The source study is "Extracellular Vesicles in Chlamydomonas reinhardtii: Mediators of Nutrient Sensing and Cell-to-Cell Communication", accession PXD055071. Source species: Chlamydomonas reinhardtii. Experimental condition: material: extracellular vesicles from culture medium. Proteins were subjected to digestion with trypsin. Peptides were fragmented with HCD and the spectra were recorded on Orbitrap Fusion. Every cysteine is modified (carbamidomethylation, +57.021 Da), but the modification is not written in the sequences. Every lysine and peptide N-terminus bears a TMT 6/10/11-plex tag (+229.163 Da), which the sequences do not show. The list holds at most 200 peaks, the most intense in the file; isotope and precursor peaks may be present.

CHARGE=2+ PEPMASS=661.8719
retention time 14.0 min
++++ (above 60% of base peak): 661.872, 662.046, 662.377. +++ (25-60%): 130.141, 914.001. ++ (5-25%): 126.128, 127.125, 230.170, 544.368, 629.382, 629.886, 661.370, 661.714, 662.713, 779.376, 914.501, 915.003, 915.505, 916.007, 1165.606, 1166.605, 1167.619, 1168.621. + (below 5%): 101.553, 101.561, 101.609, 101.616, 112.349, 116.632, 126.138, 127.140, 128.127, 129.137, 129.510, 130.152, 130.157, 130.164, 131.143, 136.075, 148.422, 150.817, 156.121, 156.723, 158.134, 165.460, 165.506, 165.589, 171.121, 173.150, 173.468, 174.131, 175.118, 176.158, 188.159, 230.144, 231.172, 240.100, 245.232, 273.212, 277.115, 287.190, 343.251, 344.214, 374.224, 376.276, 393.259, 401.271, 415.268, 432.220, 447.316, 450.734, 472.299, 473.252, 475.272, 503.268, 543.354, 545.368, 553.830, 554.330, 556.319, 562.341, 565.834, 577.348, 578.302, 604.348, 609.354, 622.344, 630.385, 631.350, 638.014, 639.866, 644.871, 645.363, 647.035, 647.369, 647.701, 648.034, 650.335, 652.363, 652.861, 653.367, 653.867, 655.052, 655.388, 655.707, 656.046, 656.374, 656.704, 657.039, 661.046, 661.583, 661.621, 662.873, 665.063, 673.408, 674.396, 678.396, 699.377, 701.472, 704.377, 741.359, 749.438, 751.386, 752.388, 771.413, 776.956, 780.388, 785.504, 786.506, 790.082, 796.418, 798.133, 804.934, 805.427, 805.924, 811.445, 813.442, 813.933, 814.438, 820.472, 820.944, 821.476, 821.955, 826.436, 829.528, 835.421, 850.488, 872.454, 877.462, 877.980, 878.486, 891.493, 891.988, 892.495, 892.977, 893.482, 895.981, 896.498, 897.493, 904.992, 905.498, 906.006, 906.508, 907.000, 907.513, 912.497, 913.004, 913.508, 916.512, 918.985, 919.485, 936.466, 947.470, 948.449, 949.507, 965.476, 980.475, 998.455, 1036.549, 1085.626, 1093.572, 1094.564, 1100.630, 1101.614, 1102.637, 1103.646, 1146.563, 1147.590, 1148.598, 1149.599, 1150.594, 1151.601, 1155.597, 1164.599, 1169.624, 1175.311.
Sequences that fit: {"GSEFEPAK": "confident, 99%"}
Mods: only the fixed ones | Chemical formula: C54[13C]8H97N11[15N]2O18 | Theoretical neutral mass: 1321.7284 Da | Error: +0.7 ppm | Cleavages seen: 7 of 7 | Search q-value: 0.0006 | Organism: Chlamydomonas reinhardtii | Observed mass: 1321.729 Da | Order taken from the database: none
Peaks accounted for: 376.28 (y1); 447.32 (y2); 544.37 (y3); 673.41 (y4); 820.47 (y5); 949.51 (y6); 475.27 (y6^2); 1036.55 (y7); 287.19 (b1); 374.22 (b2); 503.27 (b3); 650.34 (b4); 779.38 (b5); 947.47 (b7); 655.39 (y4-H2O); 656.37 (y4-NH3); 622.34 (a4); 751.39 (a5); 652.86 (precursor-H2O^2); 661.87 (precursor^2); 230.17 (cleaved tag); 126.13 (tag reporter); 127.13 (tag reporter); 128.13 (tag reporter); 129.14 (tag reporter); 130.14 (tag reporter); 131.14 (tag reporter); 231.17 (cleaved tag 13C); 545.37 (y3 13C); 653.37 (precursor-H2O^2 13C); 653.87 (precursor-H2O^2 13C2); 662.38 (precursor^2 13C); 662.87 (precursor^2 13C2); 752.39 (a5 13C); 821.48 (y5 13C)